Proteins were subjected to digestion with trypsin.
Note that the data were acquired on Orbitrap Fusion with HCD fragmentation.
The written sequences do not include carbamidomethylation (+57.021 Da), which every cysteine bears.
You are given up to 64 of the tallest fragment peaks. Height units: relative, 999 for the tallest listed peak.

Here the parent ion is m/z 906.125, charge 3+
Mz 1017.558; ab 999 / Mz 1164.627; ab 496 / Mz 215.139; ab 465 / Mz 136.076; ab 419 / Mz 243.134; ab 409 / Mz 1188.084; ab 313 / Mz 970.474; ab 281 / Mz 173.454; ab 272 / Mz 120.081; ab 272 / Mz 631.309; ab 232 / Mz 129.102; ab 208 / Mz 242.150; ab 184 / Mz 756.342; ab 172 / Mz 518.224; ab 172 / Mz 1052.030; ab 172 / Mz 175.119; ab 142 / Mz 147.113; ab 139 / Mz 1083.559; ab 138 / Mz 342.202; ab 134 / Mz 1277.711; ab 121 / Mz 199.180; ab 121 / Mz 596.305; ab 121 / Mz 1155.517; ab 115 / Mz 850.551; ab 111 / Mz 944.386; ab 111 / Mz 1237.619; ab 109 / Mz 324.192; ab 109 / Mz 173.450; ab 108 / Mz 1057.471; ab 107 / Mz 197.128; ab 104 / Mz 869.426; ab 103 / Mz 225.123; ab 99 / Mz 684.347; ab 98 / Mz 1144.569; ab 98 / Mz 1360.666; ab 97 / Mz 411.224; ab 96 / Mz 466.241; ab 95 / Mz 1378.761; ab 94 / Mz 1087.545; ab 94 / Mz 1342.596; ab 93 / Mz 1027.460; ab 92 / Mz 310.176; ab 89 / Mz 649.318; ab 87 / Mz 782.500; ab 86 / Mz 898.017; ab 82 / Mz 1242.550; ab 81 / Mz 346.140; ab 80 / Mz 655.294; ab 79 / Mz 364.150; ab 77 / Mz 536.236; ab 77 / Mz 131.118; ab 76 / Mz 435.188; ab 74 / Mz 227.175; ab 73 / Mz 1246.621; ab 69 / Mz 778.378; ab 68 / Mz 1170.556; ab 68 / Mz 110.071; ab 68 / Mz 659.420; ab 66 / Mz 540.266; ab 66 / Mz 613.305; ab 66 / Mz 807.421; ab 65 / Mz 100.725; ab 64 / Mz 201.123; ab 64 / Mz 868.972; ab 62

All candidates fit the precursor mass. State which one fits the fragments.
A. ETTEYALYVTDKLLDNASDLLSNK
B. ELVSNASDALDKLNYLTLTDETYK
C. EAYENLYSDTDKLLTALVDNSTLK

B, i.e. ELVSNASDALDKLNYLTLTDETYK.

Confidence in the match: confident
Identified fragments:
* 215.139 = a(2)+
* 136.076 = Y immonium
* 243.134 = b(2)+
* 1188.084 = y(21)++
* 970.474 = y(8)+
* 129.102 = y(1)-H2O+
* 756.342 = y(6)+
* 1052.030 = y(18)++
* 147.113 = y(1)+
* 1083.559 = y(9)+
* 342.202 = b(3)+
* 596.305 = b(6)-H2O+
* 1237.619 = y(22)++
* 324.192 = b(3)-H2O+
* 869.426 = y(7)+
* 225.123 = b(2)-H2O+
* 1144.569 = y(20)++
* 1360.666 = y(11)+
* 411.224 = y(3)+
* 1087.545 = y(19)++
* 310.176 = y(2)+
* 655.294 = y(5)+
* 1246.621 = y(10)+
* 540.266 = y(4)+
* 613.305 = b(12)-H2O++